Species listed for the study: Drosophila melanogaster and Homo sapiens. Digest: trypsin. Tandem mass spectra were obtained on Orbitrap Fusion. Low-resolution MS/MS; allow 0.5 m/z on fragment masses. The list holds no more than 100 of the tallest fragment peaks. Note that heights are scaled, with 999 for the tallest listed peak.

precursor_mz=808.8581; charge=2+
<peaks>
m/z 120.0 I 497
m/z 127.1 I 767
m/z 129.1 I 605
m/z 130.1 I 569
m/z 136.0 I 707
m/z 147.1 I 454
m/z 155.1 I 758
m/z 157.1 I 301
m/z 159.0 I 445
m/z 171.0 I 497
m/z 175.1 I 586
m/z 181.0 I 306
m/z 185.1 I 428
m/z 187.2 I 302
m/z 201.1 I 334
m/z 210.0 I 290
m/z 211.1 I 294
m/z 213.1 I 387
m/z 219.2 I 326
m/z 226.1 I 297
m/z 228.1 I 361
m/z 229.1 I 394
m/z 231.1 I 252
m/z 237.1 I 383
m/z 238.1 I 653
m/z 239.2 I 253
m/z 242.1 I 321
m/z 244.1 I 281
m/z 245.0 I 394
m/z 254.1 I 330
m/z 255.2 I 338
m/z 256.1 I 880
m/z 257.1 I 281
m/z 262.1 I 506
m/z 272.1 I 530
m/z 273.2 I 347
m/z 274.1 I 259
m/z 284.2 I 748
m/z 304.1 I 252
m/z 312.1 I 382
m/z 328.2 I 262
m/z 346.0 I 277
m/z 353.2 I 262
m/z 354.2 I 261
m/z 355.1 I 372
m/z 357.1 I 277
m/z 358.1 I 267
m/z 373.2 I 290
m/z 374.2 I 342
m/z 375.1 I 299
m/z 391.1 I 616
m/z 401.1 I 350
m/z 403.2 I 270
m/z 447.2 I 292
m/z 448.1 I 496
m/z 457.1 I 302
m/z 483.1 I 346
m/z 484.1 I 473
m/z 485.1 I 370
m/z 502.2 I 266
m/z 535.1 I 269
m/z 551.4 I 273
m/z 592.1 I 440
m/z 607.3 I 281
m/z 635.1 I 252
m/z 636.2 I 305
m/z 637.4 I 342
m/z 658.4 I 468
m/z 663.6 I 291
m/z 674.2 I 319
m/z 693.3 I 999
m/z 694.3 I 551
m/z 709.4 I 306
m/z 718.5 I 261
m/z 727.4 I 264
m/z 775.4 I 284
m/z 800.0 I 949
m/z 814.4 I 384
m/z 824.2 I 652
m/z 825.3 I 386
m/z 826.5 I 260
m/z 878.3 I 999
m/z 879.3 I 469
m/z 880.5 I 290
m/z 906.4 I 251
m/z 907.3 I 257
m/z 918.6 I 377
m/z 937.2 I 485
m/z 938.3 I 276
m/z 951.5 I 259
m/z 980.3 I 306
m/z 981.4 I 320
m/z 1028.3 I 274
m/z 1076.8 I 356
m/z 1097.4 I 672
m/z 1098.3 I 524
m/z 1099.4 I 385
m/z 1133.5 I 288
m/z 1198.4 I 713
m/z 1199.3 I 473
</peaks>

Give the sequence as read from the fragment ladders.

Taking the precursor at m/z 808.8581 with its charge of 2+, we get a neutral mass of 1615.702 Da.

y series, read from the C-terminus, starting from water plus a proton (19.018):
y1 147.1: +128.1 = K/Q
y2 262.1: +115.0 = D
y3 448.1: +186.0 = W
y4 535.1: +87.0 = S
y5 592.1: +57.0 = G
y6 693.3: +101.2 = T
y7 824.2: +130.9 = M
y8 937.2: +113.0 = L/I
y9 1097.4: +160.2 = C(+57.02)
y10 1198.4: +101.0 = T
Gap between the last y ion and the whole peptide (MH+): 418.3 = a stretch that the mass alone does not identify

Stepping through the b ions from the N-terminus, beginning from a proton (1.007):
b2 155.1: +154.1 = tentatively G + P, order unknown
b3 256.1: +101.0 = T

Joining the ladders at b 256.1 and y 1198.4: 163.2 = Y

That gives (154.1 Da)TYTC[+57.0215]LMTGSWD(K/Q); these steps do not settle the rest. L stands for leucine or isoleucine, which have the same mass.

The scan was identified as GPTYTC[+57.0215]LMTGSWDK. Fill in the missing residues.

GP accounts for the 154.1 gap (calc. 154.074).
Calculated mass 1615.701 Da; observed 1615.702 Da.

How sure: 0.99
What each peak is: 693.3 (y6); 800.0 (parent-H2O²⁺); 256.1 (b3); 127.1 (a2); 155.1 (b2); 1198.4 (y10); 136.0 (imm(Y)); 1097.4 (y9); 238.1 (b3-H2O); 824.2 (y7); 694.3 (y6 M+1); 1098.3 (y9 M+1); 262.1 (y2); 448.1 (y3); 937.2 (y8); 1199.3 (y10 M+1); 147.1 (y1); 159.0 (imm(W)); 592.1 (y5); 825.3 (y7 M+1); 228.1 (a3); 401.1 (b4-H2O); 775.4 (b7-H2O); 244.1 (y2-H2O); 938.3 (y8 M+1); 535.1 (y4); 502.2 (b5-H2O); 906.4 (b8-H2O)